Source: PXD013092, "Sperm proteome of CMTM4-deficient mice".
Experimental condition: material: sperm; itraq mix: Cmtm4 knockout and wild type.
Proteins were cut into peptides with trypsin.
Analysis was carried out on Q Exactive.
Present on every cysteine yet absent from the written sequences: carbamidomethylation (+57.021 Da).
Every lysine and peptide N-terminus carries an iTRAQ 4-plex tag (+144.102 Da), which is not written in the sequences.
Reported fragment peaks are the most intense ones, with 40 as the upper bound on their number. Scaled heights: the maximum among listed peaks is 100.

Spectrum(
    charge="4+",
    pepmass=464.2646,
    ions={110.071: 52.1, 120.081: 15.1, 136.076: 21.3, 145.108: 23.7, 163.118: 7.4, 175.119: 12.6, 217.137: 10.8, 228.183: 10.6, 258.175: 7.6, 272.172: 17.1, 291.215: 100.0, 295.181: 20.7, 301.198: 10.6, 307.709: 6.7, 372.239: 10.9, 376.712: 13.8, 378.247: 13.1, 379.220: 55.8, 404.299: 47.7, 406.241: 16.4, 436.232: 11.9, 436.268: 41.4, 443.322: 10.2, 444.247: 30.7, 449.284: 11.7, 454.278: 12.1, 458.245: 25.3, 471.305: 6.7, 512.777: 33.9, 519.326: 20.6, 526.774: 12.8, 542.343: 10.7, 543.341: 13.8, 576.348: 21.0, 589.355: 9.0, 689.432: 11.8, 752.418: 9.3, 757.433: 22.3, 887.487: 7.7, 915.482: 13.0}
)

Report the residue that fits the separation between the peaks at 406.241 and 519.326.
A residue mass of 113.084, that of leucine or isoleucine (L/I), matches the observed gap of 113.085.

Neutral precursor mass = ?
Neutral mass = 4 × (m/z − 1.00728) = 1853.029 Da.

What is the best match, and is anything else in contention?
GKDYYHILGIDK
Match confidence: 90%
Also possible: none in contention

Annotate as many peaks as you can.
110.071 -> imm. H, 136.076 -> imm. Y, 145.108 -> cleaved tag, 291.215 -> y1, 295.181 -> b3++, 376.712 -> b4++, 406.241 -> y2, 458.245 -> b5++, 519.326 -> y3, 526.774 -> b6++, 576.348 -> y4, 589.355 -> b3, 689.432 -> y5, 752.418 -> b4, 887.487 -> a5, 915.482 -> b5

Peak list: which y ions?
y1, y2, y3, y4 and y5.

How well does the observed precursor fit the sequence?
The calculated m/z equals 464.2676; accordingly, the error equals -6.4 ppm.